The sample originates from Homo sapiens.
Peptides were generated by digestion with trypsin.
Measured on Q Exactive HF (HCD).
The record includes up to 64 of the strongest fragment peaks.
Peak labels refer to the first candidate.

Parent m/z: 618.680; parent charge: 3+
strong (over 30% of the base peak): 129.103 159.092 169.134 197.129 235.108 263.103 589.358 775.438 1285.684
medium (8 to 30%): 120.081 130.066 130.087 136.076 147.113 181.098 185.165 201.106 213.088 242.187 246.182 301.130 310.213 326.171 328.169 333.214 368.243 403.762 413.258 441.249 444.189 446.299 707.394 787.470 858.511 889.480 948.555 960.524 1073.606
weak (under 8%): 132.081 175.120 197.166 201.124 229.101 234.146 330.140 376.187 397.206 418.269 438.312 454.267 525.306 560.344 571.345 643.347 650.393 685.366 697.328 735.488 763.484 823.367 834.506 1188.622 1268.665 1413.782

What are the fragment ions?
y1-H2O at 129.103, y1-NH3 at 130.087, y1 at 147.113, W immonium at 159.092, a2 at 201.106, b2 at 229.101, y2 at 246.182, internal PVI at 310.213, internal PDI at 326.171, b3 at 328.169, y3 at 333.214, internal PDIA at 397.206, a4 at 413.258, internal PVIK at 438.312, b4 at 441.249, internal NWE[+14.0157] at 444.189, y4 at 446.299, internal IKPD at 454.267, y5-H2O at 571.345, y5 at 589.358, y11++ at 643.347, internal PVIKPD at 650.393, internal PDIANW at 697.328, y12++ at 707.394, y6 at 775.438, y7 at 889.480, y8 at 960.524, y9 at 1073.606, y10 at 1188.622, y11-NH3 at 1268.665, y11 at 1285.684, y12 at 1413.782

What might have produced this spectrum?
MPVIKPDIANWE[+14.0157]LSVK 90%

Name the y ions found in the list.
y1, y2, y3, y4, y5, y6, y7, y8, y9, y10, y11 and y12.

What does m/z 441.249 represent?
The peak at m/z 441.249 is assigned to b4, which represents the first 4 residues (MPVI), charge 1+.